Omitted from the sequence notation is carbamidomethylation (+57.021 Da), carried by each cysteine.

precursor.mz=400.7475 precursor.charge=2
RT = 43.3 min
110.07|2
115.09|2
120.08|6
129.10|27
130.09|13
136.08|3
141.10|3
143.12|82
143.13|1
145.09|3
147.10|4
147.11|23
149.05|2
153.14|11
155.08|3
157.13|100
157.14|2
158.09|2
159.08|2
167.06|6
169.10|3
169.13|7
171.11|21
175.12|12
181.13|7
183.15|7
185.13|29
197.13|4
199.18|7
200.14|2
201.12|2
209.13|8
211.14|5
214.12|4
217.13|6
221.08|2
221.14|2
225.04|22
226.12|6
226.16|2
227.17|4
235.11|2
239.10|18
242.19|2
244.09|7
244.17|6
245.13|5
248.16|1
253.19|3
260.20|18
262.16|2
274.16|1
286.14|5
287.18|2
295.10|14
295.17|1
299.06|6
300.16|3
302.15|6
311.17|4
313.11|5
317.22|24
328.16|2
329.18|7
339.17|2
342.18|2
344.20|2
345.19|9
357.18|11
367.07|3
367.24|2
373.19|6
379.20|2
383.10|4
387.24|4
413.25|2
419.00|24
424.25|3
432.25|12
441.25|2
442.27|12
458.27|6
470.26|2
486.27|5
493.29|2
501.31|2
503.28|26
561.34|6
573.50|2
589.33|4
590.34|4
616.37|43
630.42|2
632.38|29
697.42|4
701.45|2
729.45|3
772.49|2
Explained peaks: y1 +K 147.11, y2 +L 260.20, y3 +G 317.22, y4 +D 432.25, y5 +A 503.28, y6 +L 616.37, y7 +L 729.45, b2 +AL 185.13, y1-H2O 129.10, y1-NH3 130.09, y2-H2O 242.19, a2 157.13, int ADG 244.09, int DGL 286.14, int LAD 300.16, int LADG 357.18
Ranked matches:
  ALLADGLK (0.99)
Mods: none
Calculated mass: 799.4804 Da
Mass error: +0.1 ppm
Explained intensity: 41%
Bond coverage: 7 of 7

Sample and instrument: The origin of the sample is Chlamydomonas reinhardtii. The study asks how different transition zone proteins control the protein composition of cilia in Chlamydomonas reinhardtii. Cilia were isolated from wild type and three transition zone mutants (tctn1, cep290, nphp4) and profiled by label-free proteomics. Sample conditions: strain: 21gr (CC-1690, mt+); genotype: wild type; material: cilia. Protease for the digest: trypsin. Recorded with HCD fragmentation (instrument: Q Exactive HF).